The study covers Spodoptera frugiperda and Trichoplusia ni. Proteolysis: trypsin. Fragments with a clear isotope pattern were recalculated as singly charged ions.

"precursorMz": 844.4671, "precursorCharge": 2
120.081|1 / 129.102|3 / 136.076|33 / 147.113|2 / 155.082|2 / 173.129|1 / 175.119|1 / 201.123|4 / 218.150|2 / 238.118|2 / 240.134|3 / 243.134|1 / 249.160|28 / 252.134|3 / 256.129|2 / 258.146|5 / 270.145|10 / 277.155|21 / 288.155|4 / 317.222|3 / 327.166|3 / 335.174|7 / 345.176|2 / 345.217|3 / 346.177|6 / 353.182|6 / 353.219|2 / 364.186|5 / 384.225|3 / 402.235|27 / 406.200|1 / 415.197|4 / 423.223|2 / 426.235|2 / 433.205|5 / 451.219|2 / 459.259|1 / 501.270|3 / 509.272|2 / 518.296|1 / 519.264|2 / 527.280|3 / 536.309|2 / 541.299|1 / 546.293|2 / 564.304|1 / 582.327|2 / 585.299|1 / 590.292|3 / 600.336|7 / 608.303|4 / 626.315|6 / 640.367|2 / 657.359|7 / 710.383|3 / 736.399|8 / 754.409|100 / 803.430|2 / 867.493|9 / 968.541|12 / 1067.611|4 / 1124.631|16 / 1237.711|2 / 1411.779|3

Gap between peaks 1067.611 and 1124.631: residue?
The gap amounts to 57.020; the matching residue is glycine (G) at residue mass 57.021.

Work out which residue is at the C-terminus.
Lysine (K)

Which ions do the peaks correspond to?
y1 +K = 147.113, y2 +A = 218.150, y4 +PS = 402.235, y6 +PT = 600.336, y7 +G = 657.359, y8 +P = 754.409, y9 +I = 867.493, y10 +T = 968.541, y11 +V = 1067.611, y12 +G = 1124.631, y13 +L = 1237.711, y15 +SS = 1411.779, b2 +YL = 277.155, b3 +S = 364.186, b4 +S = 451.219, b5 +L = 564.304, y1-H2O = 129.102, y2-NH3 = 201.123, y3-NH3 = 288.155, y4-H2O = 384.225, y6-H2O = 582.327, y8-H2O = 736.399, b3-H2O = 346.177, b4-H2O = 433.205, b5-H2O = 546.293, b8-H2O = 803.430, a2 = 249.160, a4 = 423.223, a5 = 536.309, int. PG = 155.082, int. GPT-H2O = 238.118, int. SLG-H2O = 240.134, int. PGP = 252.134, int. GPT = 256.129, int. SLG = 258.146, int. SSLG = 345.176, int. PGPT = 353.182, immonium Y = 136.076

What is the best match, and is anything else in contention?
YLSSLGVTIPGPTPSAK [very high]

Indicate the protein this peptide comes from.
Heat shock protein 70 cognate-interacting protein-like protein (A0A5Q0TYX2, Spodoptera frugiperda), residues 38 to 54 (not unique: other genes encoding it, 2).

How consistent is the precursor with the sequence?
The calculated m/z is 844.4669, so the error is +0.2 ppm.

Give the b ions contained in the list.
b2, b3, b4 and b5.